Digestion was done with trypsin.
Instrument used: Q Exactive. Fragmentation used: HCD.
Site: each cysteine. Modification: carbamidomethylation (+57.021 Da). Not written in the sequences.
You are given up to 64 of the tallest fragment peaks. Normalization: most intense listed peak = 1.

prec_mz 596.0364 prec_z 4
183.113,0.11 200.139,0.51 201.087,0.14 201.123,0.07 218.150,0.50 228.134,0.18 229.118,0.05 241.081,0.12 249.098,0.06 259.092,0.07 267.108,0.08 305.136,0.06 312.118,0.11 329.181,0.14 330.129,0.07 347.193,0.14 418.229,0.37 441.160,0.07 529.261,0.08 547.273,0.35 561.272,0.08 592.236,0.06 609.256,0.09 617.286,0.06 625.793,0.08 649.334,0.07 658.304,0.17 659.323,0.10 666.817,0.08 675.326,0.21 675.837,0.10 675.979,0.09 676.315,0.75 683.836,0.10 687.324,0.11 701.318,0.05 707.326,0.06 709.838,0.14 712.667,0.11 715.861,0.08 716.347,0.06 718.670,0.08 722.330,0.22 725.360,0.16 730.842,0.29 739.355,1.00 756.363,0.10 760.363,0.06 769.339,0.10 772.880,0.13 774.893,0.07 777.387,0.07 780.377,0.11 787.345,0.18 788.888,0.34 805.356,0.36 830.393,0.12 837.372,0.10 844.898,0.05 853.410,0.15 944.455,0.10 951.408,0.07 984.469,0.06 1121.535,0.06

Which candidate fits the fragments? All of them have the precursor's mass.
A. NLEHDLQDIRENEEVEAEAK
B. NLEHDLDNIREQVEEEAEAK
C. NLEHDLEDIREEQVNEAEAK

NLEHDLDNIREQVEEEAEAK (B). Matched b and y fragment ions: 12 for A, 21 for B and 11 for C.

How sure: 99%
Peak assignments:
a(2) 200.139
internal-EA 201.087
y(2)-NH3 201.123
y(2) 218.150
b(2) 228.134
internal-DL 229.118
internal-EE-H2O 241.081
internal-EH-H2O 249.098
internal-EE 259.092
internal-EH 267.108
b(5)^2 305.136
internal-EEA-H2O 312.118
a(3) 329.181
internal-EEA 330.129
y(3) 347.193
y(4) 418.229
y(5)-H2O 529.261
y(5) 547.273
b(5)-NH3 592.236
y(6)-H2O 658.304
y(11)^2 659.323
b(11)-NH3^2 666.817
b(11)^2 675.326
y(6) 676.315
y(12)^2 715.861
y(18)^3 718.670
b(12)-NH3^2 730.842
b(12)^2 739.355
y(19)^3 756.363
y(13)^2 772.880
b(13)-NH3^2 780.377
y(7)-H2O 787.345
b(13)^2 788.888
y(7) 805.356
y(14)^2 830.393
b(7) 837.372
b(14)-NH3^2 844.898
b(14)^2 853.410
y(16)^2 944.455
b(8) 951.408